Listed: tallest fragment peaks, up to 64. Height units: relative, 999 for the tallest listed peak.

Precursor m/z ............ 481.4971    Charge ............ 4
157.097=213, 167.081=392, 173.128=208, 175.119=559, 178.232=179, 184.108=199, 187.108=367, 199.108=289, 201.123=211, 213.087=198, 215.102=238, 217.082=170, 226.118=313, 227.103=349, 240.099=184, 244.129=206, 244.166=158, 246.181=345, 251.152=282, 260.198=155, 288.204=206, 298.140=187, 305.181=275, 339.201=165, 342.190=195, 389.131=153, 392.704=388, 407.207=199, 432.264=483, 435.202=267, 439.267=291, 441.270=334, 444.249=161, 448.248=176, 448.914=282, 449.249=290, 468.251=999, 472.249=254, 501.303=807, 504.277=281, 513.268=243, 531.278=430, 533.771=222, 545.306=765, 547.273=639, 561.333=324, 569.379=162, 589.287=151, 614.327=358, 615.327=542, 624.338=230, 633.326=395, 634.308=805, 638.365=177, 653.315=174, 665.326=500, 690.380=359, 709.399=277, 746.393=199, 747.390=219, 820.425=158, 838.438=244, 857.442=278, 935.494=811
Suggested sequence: DKLSSPTQMPEAHPVSAK, high
Elemental formula: C82H135N23O28S | Monoisotopic mass: 1921.9568 Da | Mass error: +1.3 ppm | Intensity explained: 38% | Cleavages seen: 10 of 17 | Protein's organism: Mus musculus | Measured neutral mass: 1921.959 Da
Fragment ions: {"y2-NH3": 201.123, "b2-H2O": 226.118, "b2-NH3": 227.103, "b2": 244.129, "y5++": 251.152, "internal-PEA": 298.140, "y3": 305.181, "b3-H2O": 339.201, "b4": 444.249, "y9++": 468.251, "y5": 501.303, "b5-H2O": 513.268, "b5": 531.278, "y10++": 533.771, "y11-NH3++": 589.287, "b12-H2O++": 634.308, "y6": 638.365, "y7": 709.399, "y8-H2O": 820.425, "y8": 838.438, "b8": 857.442, "y9": 935.494}

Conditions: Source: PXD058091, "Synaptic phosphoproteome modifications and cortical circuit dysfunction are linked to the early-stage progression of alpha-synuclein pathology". Species sampled: Mus musculus. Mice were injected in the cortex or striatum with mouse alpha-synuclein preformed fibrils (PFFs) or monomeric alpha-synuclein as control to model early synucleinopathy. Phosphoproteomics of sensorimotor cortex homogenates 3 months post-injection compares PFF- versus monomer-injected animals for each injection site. Sample conditions: strain: C57; material: sensorimotor cortex homogenate; treatment: alpha-synuclein preformed fibrils; time: 3 months post-injection; extract: phosphopeptide enrichment (PolyMAC). Enzyme used for proteolysis: trypsin. The instrument in this experiment was Orbitrap Fusion Lumos; ions were fragmented by HCD.